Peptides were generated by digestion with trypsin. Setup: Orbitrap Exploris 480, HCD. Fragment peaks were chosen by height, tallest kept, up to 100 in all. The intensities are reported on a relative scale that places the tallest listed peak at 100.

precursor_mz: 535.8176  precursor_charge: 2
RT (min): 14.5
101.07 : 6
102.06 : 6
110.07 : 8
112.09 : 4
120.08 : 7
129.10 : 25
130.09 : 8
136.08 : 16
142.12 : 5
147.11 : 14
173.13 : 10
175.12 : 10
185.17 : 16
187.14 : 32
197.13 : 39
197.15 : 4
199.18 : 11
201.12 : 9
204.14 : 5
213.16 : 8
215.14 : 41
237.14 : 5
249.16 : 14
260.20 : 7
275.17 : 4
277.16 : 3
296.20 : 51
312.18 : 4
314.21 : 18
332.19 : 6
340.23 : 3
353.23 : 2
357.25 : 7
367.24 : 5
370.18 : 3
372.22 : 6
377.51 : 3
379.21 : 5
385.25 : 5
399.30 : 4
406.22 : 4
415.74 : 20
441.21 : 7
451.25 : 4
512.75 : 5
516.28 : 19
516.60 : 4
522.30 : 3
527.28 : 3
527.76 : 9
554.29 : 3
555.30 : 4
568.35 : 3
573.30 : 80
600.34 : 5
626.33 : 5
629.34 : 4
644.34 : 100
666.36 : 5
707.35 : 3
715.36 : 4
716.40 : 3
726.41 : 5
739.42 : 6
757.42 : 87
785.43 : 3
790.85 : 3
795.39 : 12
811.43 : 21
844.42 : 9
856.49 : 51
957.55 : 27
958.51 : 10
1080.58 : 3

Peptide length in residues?
Residues: 12.

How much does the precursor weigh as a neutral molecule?
Multiplying (m/z − 1.00728) by 2 gives a neutral mass of 1069.621 Da.

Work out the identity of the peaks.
[(129.10, "y1-H2O"), (130.09, "y1-NH3"), (147.11, "y1"), (173.13, "int. TV-CO"), (185.17, "int. VL-CO"), (187.14, "a2"), (197.13, "b2-H2O"), (201.12, "int. TV"), (204.14, "y2"), (213.16, "int. VL"), (215.14, "b2"), (275.17, "y3"), (296.20, "b3-H2O"), (314.21, "b3"), (332.19, "y4"), (370.18, "int. PSGAG"), (379.21, "y9 2+"), (385.25, "int. TVLA"), (516.28, "y6"), (555.30, "y7-H2O"), (573.30, "y7"), (626.33, "y8-H2O"), (644.34, "y8"), (757.42, "y9"), (856.49, "y10"), (957.55, "y11")]

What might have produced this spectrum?
1. ITVLAGPSGAGK | 99%

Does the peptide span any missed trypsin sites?
Zero.

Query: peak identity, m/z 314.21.
For m/z 314.21, the assignment is b3: the first 3 residues (ITV), charge 1+.